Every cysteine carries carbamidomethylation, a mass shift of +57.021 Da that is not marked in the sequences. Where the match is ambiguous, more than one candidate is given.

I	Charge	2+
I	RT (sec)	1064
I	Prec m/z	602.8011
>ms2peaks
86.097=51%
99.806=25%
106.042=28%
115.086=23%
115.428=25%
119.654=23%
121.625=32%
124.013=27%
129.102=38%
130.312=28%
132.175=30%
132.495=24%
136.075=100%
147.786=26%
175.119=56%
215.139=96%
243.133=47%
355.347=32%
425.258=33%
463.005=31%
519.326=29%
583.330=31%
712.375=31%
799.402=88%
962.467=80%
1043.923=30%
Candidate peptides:
1) EIYSEGTHIR, 99%
Monoisotopic mass: 1203.5884 Da; Mass error: -0.6 ppm; Intensity explained: 58%; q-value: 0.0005; Source protein: Prohibitin (ASPBRDRAFT_47879, A0A1L9U6N9); Residues: 76-85; Precursor neutral mass: 1203.588 Da
Fragment assignments:
175.119 y1
425.258 y3
583.330 y5
712.375 y6
799.402 y7
962.467 y8
243.133 b2
215.139 a2
86.097 imm(L/I)
136.075 imm(Y)

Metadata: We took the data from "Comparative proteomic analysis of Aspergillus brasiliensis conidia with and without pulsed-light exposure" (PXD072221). The specimen is from Aspergillus brasiliensis CBS 101740. Recorded for this sample: strain: CBS 101740; material: conidia; treatment: pulsed light; dose: 1.24 J/cm2. Protease used: trypsin. Instrument of acquisition: Q Exactive HF.